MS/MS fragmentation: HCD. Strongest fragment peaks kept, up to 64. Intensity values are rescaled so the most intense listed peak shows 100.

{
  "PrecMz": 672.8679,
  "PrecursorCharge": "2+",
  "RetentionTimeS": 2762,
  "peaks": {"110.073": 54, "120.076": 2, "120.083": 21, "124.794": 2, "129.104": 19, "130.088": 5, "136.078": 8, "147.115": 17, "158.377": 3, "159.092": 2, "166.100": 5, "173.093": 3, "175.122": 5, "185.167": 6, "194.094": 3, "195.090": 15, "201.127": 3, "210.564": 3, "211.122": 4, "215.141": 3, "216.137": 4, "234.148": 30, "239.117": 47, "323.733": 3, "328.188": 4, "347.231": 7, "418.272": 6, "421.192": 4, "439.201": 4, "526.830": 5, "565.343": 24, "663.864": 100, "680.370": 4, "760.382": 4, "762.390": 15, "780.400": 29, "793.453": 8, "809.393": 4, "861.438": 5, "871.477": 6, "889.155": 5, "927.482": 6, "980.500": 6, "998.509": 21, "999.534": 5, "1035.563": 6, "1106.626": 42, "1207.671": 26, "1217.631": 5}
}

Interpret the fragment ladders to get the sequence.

The neutral mass of the precursor (m/z 672.8679, 2+) is 1343.721 Da.

The y-ion series, read from the C-terminus, with a start of 19.018 (water plus a proton):
y1 147.115: +128.097 = K
y2 234.148: +87.033 = S
y3 347.231: +113.083 = L/I
y4 418.272: +71.041 = A
y5 565.343: +147.071 = F
y6 680.370: +115.027 = D
y7 793.453: +113.083 = L/I
y 1106.626: +313.173 = a gap (residues unknown)
y 1207.671: +101.045 = T
From: last y ion; to: whole peptide (MH+); difference: 137.06 = H

b fragments, read from the N-terminus, starting with one proton (1.007):
b2 239.117: +238.110 = perhaps H + T (order unknown)
b4 439.201: +200.084 = perhaps A + E (order unknown)
b 780.400: +341.199 = a gap (residues unknown)
b 998.509: +218.109 = perhaps A + F (order unknown)
The whole peptide (MH+ - H2O) lies 328.21 above the last b ion, matching a gap (residues unknown)

Given the precursor mass, the b ion at 439.201 and the y ion at 793.453 break bonds that are 113.08 apart: L/I

Result: HT{200.084}LLDFALSK, incomplete where a mass is shown. Read L as L or I.

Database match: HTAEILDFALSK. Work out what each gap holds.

The gap of 200.084 is AE, calculated 200.080.
Calculated mass 1343.709 Da; observed 1343.721 Da.

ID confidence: high, 99%
Identified fragments: 110.073: imm(H), 120.083: imm(F), 129.104: y1-H2O, 130.088: y1-NH3, 147.115: y1, 173.093: internal TA, 201.127: internal LS, 211.122: a2, 216.137: y2-H2O, 234.148: y2, 239.117: b2, 347.231: y3, 418.272: y4, 421.192: b4-H2O, 439.201: b4, 565.343: y5, 663.864: precursor-H2O²⁺, 680.370: y6, 762.390: b7-H2O, 780.400: b7, 793.453: y7, 980.500: b9-H2O, 998.509: b9, 1106.626: y10, 1207.671: y11